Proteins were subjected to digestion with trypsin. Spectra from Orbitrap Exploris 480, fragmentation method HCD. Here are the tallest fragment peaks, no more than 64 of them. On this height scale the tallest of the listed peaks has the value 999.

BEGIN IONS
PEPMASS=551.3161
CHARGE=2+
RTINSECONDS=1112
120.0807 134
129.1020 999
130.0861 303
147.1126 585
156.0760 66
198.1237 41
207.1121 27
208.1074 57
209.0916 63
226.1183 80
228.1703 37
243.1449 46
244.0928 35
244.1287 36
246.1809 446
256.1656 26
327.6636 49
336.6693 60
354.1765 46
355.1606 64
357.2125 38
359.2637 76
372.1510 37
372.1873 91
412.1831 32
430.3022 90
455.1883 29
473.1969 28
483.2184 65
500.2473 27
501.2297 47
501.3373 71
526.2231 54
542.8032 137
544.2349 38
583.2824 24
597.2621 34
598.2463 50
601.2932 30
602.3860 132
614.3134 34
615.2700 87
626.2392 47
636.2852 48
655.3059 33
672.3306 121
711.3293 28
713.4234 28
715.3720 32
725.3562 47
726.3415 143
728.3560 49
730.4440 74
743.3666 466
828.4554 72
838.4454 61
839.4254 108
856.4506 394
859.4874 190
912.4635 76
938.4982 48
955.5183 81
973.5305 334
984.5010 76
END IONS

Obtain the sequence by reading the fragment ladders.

At charge 2+, a precursor m/z of 551.3161 gives a neutral mass of 1100.618 Da.

y ladder (C-terminus first), start = water + proton (19.018):
y1 147.1126: +128.0948 = K
y2 246.1809: +99.0683 = V
y3 359.2637: +113.0828 = L/I
y4 430.3022: +71.0385 = A
y5 501.3373: +71.0351 = A
y6 602.3860: +101.0487 = T
y7 730.4440: +128.0580 = Q
y8 859.4874: +129.0434 = E
y9 973.5305: +114.0431 = N
Step from the final y ion to the whole peptide (MH+): 128.09 = K

Starting from a proton (1.007), the b series reads from the N-terminus:
b2 243.1449: +242.1376 = a mass that would fit E + L/I, or K + N
b3 372.1873: +129.0424 = E
b4 500.2473: +128.0600 = Q
b5 601.2932: +101.0459 = T
b6 672.3306: +71.0374 = A
b7 743.3666: +71.0360 = A
b8 856.4506: +113.0840 = L/I
b9 955.5183: +99.0677 = V
What is left from the last b ion to MH+ less water: 128.10 = K

The matched sequence, KNEQTAAIVK, has a theoretical mass of 1100.619 Da. The mass differences alone cannot distinguish L from I.

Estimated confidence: confident, 99%
Peak identities: 129.1020 [y1-H2O]; 130.0861 [y1-NH3]; 147.1126 [y1]; 226.1183 [b2-NH3]; 228.1703 [y2-H2O]; 243.1449 [b2]; 244.0928 [int(NE)]; 244.1287 [int(TAA)]; 246.1809 [y2]; 256.1656 [int(AAI)]; 327.6636 [b6-H2O 2+]; 336.6693 [b6 2+]; 354.1765 [b3-H2O]; 355.1606 [b3-NH3]; 357.2125 [y7-NH3 2+]; 359.2637 [y3]; 372.1510 [int(NEQ)]; 372.1873 [b3]; 430.3022 [y4]; 473.1969 [int(NEQT)]; 483.2184 [b4-NH3]; 500.2473 [b4]; 501.3373 [y5]; 542.8032 [precursor-NH3 2+]; 583.2824 [b5-H2O]; 601.2932 [b5]; 602.3860 [y6]; 655.3059 [b6-NH3]; 672.3306 [b6]; 713.4234 [y7-NH3]; 715.3720 [a7]; 725.3562 [b7-H2O]; 726.3415 [b7-NH3]; 730.4440 [y7]; 743.3666 [b7]; 828.4554 [a8]; 838.4454 [b8-H2O]; 839.4254 [b8-NH3]; 856.4506 [b8]; 859.4874 [y8]; 938.4982 [b9-NH3]; 955.5183 [b9]; 973.5305 [y9]